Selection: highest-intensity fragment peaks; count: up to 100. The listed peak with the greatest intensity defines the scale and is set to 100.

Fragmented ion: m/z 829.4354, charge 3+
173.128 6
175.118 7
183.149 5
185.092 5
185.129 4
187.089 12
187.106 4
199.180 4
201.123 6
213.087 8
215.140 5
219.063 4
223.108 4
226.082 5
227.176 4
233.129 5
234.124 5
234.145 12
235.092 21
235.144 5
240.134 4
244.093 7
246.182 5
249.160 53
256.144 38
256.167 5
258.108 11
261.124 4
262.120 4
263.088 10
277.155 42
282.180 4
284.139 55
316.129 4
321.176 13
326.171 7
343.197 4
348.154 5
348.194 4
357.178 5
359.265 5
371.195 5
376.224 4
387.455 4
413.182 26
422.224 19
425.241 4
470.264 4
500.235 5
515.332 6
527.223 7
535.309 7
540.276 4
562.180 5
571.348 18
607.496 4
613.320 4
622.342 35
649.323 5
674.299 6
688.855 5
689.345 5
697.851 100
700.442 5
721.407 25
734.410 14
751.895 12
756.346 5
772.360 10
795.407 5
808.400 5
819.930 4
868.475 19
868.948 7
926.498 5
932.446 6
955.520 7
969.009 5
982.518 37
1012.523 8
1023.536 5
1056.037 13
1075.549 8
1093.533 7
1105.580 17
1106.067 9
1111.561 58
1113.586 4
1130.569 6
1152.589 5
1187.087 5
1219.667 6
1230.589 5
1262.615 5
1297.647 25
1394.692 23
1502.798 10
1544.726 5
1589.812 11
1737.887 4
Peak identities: 246.182 [y2+ +VK]; 359.265 [y3+ +L]; 571.348 [y5+ +PD]; 734.410 [y6+ +Y]; 1219.667 [y10+]; 1502.798 [y12+ +PW]; 751.895 [y12++]; 1589.812 [y13+ +S]; 795.407 [y13++]; 868.948 [y14++ +F]; 969.009 [y16++ +SL]; 1012.523 [y17++ +S]; 1056.037 [y18++ +S]; 1105.580 [y19++ +V]; 277.155 [b2+ +IY]; 376.224 [b3+ +V]; 249.160 [a2+]; 326.171 [PDL internal]; 348.194 [SLF internal]; 425.241 [PDLV internal]
Candidates, best first:
1) IYVSSSLFSPWDKEIYPDLVK - confident
Chemical formula: C119H176N24O34 | Cleavages seen: 12 of 20 | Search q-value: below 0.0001 | Protein match: Methanethiol oxidase-like (LOC103523842, A0A1S3DSD8) | Position in protein: 91-111 | Taxon: Diaphorina citri | Precursor neutral mass: 2485.284 Da
Another precursor seems to contribute: IC[Methylthio]PWENFVSLTSSK (2+), giving 234.145 [y2+]; 263.088 [b2+]; 321.176 [y3+]; 422.224 [y4+]; 535.309 [y5+]; 622.342 [y6+]; 721.407 [y7+]; 868.475 [y8+]; 982.518 [y9+]; 1111.561 [y10+]; 1297.647 [y11+]; 1394.692 [y12+]

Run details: Source species: Diaphorina citri. The digest was prepared with trypsin. Data were collected on Q Exactive.